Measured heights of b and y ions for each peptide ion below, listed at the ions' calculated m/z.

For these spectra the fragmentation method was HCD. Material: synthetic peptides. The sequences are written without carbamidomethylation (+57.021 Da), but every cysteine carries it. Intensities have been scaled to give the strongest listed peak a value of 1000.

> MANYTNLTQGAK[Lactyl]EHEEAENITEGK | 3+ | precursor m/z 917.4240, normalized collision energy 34
• productMz:147.113 height:261 label:y1
• productMz:203.085 height:368 label:b2
• productMz:204.134 height:660 label:y2
• productMz:317.128 height:1000 label:b3
• productMz:333.177 height:208 label:y3
• productMz:434.225 height:680 label:y4
• productMz:480.191 height:122 label:b4
• productMz:581.239 height:154 label:b5
• productMz:857.400 height:414 label:y15(2+)
• productMz:909.413 height:205 label:b8
• productMz:971.953 height:445 label:y17(2+)
• productMz:1119.516 height:259 label:y10
• productMz:1136.040 height:179 label:y20(2+)
• productMz:1256.575 height:232 label:y11
• productMz:1713.793 height:248 label:y15

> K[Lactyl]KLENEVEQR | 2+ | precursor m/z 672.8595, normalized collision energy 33
• productMz:175.119 height:349 label:y1
• productMz:303.178 height:195 label:y2
• productMz:329.218 height:287 label:b2
• productMz:432.220 height:96 label:y3
• productMz:442.302 height:152 label:b3
• productMz:572.801 height:159 label:y9(2+)
• productMz:660.331 height:108 label:y5
• productMz:774.374 height:311 label:y6
• productMz:903.417 height:385 label:y7
• productMz:1016.501 height:1000 label:y8
• productMz:1144.596 height:81 label:y9

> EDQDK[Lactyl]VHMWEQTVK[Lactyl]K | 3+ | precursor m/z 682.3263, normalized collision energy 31
• productMz:147.113 height:1000 label:y1
• productMz:245.077 height:152 label:b2
• productMz:338.205 height:11 label:y5(2+)
• productMz:347.229 height:668 label:y2
• productMz:446.297 height:176 label:y3
• productMz:547.345 height:271 label:y4
• productMz:629.816 height:125 label:y9(2+)
• productMz:675.404 height:197 label:y5
• productMz:679.350 height:78 label:y10(2+)
• productMz:779.408 height:178 label:y11(2+)
• productMz:787.347 height:61 label:b6
• productMz:800.341 height:77 label:b12(2+)
• productMz:804.446 height:68 label:y6
• productMz:836.922 height:158 label:y12(2+)
• productMz:990.525 height:405 label:y7
• productMz:1121.566 height:165 label:y8
• productMz:1357.693 height:16 label:y10